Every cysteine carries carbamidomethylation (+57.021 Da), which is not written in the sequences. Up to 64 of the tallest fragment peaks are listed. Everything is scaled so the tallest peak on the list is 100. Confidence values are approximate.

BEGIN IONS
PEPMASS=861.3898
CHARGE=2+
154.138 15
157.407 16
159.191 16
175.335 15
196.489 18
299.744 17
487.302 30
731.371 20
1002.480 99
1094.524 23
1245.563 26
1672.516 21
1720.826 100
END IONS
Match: GTFGNDQGDVDEGALAR
Reliability: fairly high
Modified residues: none; Matched intensity: 42%; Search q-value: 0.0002; Protein match: Structural maintenance of chromosomes protein 6 homolog smc-6 (smc-6, G5EG17); Taxon: Caenorhabditis elegans; Observed mass: 1720.765 Da; Stretches of unproven order: G1-N5, D6-Q7, G8-V10, D11-E12, G13-R17
Ions assigned: 487.302 y5, 731.371 y7 +DE, 1002.480 y10 +GDV, 1245.563 y12 +DQ

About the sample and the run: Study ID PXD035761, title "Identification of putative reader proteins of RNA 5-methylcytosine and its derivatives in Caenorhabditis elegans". The material is from Caenorhabditis elegans. Whole-worm lysate pulldown with biotinylated modified RNA baits; TCEP reduction, iodoacetamide alkylation, Lys-C/trypsin digestion, C18 desalting; nano RP-LC (50 cm EASY-Spray C18, 4 h gradient) on Q Exactive, DDA top-15 HCD; MaxQuant, iBAQ. Conditions of this sample: material: whole worm lysate, RNA bait pulldown; time: gravid adult; medium: NGM plates with E. coli HB101. Protease: trypsin. Measured on Q Exactive. Fragment peaks have been charge-reduced to 1+ wherever their charge could be determined.